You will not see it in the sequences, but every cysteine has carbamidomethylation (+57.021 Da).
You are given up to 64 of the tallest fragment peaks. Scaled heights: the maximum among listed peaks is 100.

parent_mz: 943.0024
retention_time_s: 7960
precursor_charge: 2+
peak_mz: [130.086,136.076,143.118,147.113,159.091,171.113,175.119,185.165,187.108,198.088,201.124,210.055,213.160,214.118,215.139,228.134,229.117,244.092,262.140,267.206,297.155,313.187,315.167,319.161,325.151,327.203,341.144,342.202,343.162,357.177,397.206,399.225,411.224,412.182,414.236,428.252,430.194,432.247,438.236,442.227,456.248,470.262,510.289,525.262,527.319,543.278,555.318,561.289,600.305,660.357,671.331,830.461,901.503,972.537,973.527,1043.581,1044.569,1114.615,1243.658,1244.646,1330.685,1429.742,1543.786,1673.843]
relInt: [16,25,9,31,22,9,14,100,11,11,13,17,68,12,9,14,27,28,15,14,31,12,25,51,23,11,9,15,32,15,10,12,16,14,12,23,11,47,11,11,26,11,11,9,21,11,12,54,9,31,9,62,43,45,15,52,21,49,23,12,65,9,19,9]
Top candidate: LVEGGVSEAAAAGLVEIGDK
Assignment confidence: almost certain, 99%
Error: +3.3 ppm; Backbone bonds with an ion: 17 of 19; Protein's organism: Caenorhabditis elegans; Measured neutral mass: 1883.990 Da
Fragment ions: 130.09 -> y(1)-NH3, 143.12 -> internal-GL-CO, 147.11 -> y(1), 171.11 -> internal-GL, 185.17 -> a(2), 187.11 -> internal-VS, 201.12 -> internal-VE-CO, 213.16 -> b(2), 214.12 -> internal-GGV, 229.12 -> internal-VE, 244.09 -> internal-EGG, 262.14 -> y(2), 313.19 -> internal-AAGL, 319.16 -> y(3), 342.20 -> b(3), 343.16 -> internal-VEGG, 399.23 -> b(4), 414.24 -> y(4)-H2O, 428.25 -> a(5), 432.25 -> y(4), 438.24 -> b(5)-H2O, 456.25 -> b(5), 527.32 -> a(6), 543.28 -> y(5)-H2O, 555.32 -> b(6), 561.29 -> y(5), 660.36 -> y(6), 830.46 -> y(8), 901.50 -> y(9), 972.54 -> y(10), 1043.58 -> y(11), 1114.62 -> y(12), 1243.66 -> y(13), 1330.69 -> y(14), 1429.74 -> y(15), 1543.79 -> y(17)

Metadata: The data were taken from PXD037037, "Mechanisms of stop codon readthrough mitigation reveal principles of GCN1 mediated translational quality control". Organisms in this study: Caenorhabditis elegans and Homo sapiens. For digestion, trypsin was used. Which instrument and fragmentation? Q Exactive HF and HCD.